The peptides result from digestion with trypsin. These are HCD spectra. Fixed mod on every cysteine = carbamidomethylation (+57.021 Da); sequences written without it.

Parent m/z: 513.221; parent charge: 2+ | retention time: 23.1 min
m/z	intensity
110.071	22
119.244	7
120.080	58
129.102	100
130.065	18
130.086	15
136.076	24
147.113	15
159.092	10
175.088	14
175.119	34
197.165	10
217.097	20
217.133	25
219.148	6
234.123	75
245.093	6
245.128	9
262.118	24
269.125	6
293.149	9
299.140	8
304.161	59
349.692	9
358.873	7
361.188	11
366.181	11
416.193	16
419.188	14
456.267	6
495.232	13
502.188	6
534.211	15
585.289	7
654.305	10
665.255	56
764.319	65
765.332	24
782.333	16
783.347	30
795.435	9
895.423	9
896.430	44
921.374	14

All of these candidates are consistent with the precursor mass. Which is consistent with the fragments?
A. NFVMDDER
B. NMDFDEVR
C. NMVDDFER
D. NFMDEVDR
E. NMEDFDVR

Candidate A. Matched b and y ion counts: 8 for A, 1 for B, 2 for C, 3 for D and 1 for E.

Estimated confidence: secure
Ions assigned:
| m/z | ion |
|---|---|
| 120.080 | F immonium |
| 175.119 | y1 |
| 234.123 | a2 |
| 245.093 | b2-17 |
| 262.118 | b2 |
| 304.161 | y2 |
| 361.188 | b3 |
| 419.188 | y3 |
| 534.211 | y4 |
| 665.255 | y5 |
| 764.319 | y6 |